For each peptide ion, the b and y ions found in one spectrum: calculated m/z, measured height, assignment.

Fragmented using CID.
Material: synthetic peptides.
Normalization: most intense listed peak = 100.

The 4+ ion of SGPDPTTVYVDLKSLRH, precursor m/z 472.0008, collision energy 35
156.077 4 y1
320.698 4 y5++
357.140 9 b4
410.572 30 y10+++
434.754 9 y7++
444.254 30 y11+++
454.193 17 b5
484.288 22 y8++
510.288 4 y13+++
548.630 13 y14+++
555.241 9 b6
565.819 100 y9++
577.309 4 b16+++
580.981 30 y15+++
599.988 4 y16+++
615.354 26 y10++
656.289 17 b7
665.878 26 y11++
755.357 9 b8

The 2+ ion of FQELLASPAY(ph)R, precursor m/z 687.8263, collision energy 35
276.134 14 b2
372.657 2 y6++
405.177 14 b3
418.149 3 y2
429.199 2 y7++
485.742 2 y8++
489.186 2 y3
518.261 22 b4
550.263 2 y9++
586.238 55 y4
614.292 7 y10++
631.345 33 b5
673.271 100 y5
702.382 26 b6
744.308 78 y6
789.414 22 b7
857.392 48 y7
957.504 2 b9
970.476 17 y8
1099.518 16 y9
1200.534 3 b10
1227.577 1 y10

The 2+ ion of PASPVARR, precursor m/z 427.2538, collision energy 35
169.097 37 b2
175.119 81 y1
251.166 4 y4++
256.129 35 b3
299.693 74 y5++
331.220 12 y2
340.198 7 b7++
343.209 100 y6++
353.182 17 b4
378.727 34 y7++
402.257 31 y3
452.250 9 b5
501.326 20 y4
523.287 6 b6
598.378 50 y5
679.389 55 b7
685.410 21 y6
756.448 10 y7

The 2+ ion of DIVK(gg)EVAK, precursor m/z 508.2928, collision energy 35
147.113 2 y1
218.150 8 y2
229.118 29 b2
317.218 5 y3
328.187 11 b3
344.703 2 y5++
394.237 100 y6++
399.721 2 b6++
446.261 16 y4
450.779 36 y7++
570.325 8 b4
688.399 46 y5
699.367 4 b5
787.467 56 y6
798.436 8 b6
869.473 20 b7

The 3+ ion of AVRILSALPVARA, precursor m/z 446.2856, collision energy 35
257.161 57 y5++
313.703 4 y6++
317.193 5 y3
356.229 9 b7++
412.771 100 b8++
416.262 7 y4
461.298 2 b9++
510.832 2 b10++
513.314 80 y5
711.451 15 b7
824.535 20 b8

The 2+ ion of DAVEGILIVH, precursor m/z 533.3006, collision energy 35
156.077 4 y1
187.071 19 b2
255.145 12 y2
286.140 40 b3
368.229 56 y3
415.182 35 b4
440.269 60 y8++
472.204 9 b5
475.787 2 y9++
481.313 60 y4
585.288 38 b6
594.397 15 y5
651.419 86 y6
698.372 45 b7
780.461 100 y7
811.456 11 b8
879.530 15 y8
910.524 7 b9

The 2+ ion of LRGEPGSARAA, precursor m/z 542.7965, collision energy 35
270.192 9 b2
315.172 2 y7++
317.193 1 y3
327.214 4 b3
349.185 1 b7++
384.704 2 b8++
388.230 2 y4
456.257 64 b4
462.754 53 b9++
475.262 6 y5
486.254 8 y10++
498.273 18 b10++
532.284 2 y6
610.331 4 b6
629.337 100 y7
697.363 7 b7
758.379 4 y8
768.400 9 b8
815.401 41 y9

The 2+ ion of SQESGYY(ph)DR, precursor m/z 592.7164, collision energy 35
175.119 1 y1
216.098 46 b2
290.146 5 y2
345.140 32 b3
377.134 2 y5++
432.173 19 b4
485.171 6 y7++
489.194 6 b5
533.176 36 y3
549.200 6 y8++
652.257 9 b6
696.239 25 y4
753.260 69 y5
840.292 100 y6
895.287 4 b7
969.335 76 y7
1010.314 4 b8